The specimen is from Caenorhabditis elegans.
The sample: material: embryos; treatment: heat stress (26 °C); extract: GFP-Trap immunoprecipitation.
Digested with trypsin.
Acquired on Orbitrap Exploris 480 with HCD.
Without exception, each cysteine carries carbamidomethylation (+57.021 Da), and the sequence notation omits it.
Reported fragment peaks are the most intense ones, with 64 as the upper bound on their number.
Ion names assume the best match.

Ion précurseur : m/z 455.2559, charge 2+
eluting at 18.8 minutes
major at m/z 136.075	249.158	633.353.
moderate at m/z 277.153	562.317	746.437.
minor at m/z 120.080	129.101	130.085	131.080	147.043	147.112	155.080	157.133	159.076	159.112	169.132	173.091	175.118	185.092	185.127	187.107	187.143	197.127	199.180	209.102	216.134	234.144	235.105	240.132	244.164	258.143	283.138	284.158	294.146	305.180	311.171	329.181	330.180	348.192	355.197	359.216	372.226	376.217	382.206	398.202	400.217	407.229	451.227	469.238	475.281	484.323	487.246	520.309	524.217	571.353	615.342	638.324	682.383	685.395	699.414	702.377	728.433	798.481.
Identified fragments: 147.112 (y1 +K); 234.144 (y2 +S); 305.180 (y3 +A); 376.217 (y4 +A); 475.281 (y5 +V); 562.317 (y6 +S); 633.353 (y7 +A); 746.437 (y8 +L); 277.153 (b2 +YL); 348.192 (b3 +A); 129.101 (y1-H2O); 130.085 (y1-NH3); 216.134 (y2-H2O); 615.342 (y7-H2O); 728.433 (y8-H2O); 330.180 (b3-H2O); 249.158 (a2); 131.080 (int(AS-CO)); 157.133 (int(LA-CO)); 159.076 (int(AS)); 159.112 (int(SV-CO)); 185.127 (int(LA)); 187.107 (int(SV)); 240.132 (int(ASV-H2O)); 258.143 (int(ASV)); 329.181 (int(ASVA)); 136.075 (Imm-Y)
Candidates, best first:
1. YLASVAASK - 0.99
Formula: C41H68N10O13 | Calculated mass: 908.4967 Da | Mass error: +0.6 ppm | Matched intensity: 83% | Backbone bonds with an ion: 8 of 8 | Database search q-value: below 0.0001